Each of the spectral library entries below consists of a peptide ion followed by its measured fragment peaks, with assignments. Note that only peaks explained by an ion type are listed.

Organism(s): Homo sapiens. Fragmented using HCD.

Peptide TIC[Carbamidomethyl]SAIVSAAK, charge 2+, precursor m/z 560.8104
129.10 150 y1-H2O
130.09 62 y1-NH3
133.04 131 Imm-C(cam)
147.11 104 y1
187.15 999 a2
201.12 63 y2-NH3
215.14 167 b2
218.15 33 y2
220.08 21 internal-C[Carbamidomethyl]S-CO
248.07 30 internal-C[Carbamidomethyl]S
289.19 24 y3
301.10 30 internal-C[Carbamidomethyl]SA-H2O
319.11 65 internal-C[Carbamidomethyl]SA
376.22 97 y4
432.20 22 internal-IC[Carbamidomethyl]SA
444.73 19 y9-H2O²⁺
453.74 25 y9²⁺
475.29 83 y5
588.38 47 y6
659.42 52 y7
746.45 100 y8
906.48 246 y9
Conf.: high, 99%

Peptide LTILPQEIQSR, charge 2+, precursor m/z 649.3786
175.12 47 y1
187.14 59 a2
197.13 74 b2-H2O
199.18 32 internal-IL-CO
215.14 156 b2
226.12 14 internal-PQ
227.18 15 internal-IL
243.13 40 internal-EI
262.15 15 y2
310.21 450 b3-H2O
311.17 41 internal-IQS-H2O
328.22 137 b3
329.18 78 internal-IQS
355.16 14 internal-PQE
390.21 27 y3
429.23 223 y7²⁺
485.77 52 y8²⁺
503.29 33 y4
632.34 69 y5
760.40 43 y6
840.43 24 y7-NH3
857.45 999 y7
970.54 139 y8
1083.62 59 y9
Conf.: high, 99%

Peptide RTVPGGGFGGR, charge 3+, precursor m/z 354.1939
112.09 44 Imm-R-NH3
120.08 925 Imm-F
127.09 27 internal-PG-CO
155.08 94 internal-PG
157.11 30 y1-H2O
158.09 237 y1-NH3
175.12 272 y1
212.10 40 internal-PGG
214.13 60 y2-H2O
230.16 23 a2
232.14 98 y2
241.13 29 b2-NH3
258.16 151 b2
272.14 42 y3-NH3
289.16 999 y3
329.23 444 a3
340.20 29 b3-NH3
357.23 754 b3
419.21 34 y4-NH3
436.23 179 y4
454.28 27 b4
483.30 44 a5
493.25 101 y5
511.30 152 b5
540.33 38 a6
550.28 193 y6
568.32 109 b6
597.35 50 a7
607.30 378 y7
625.34 273 b7
Conf.: high, 99%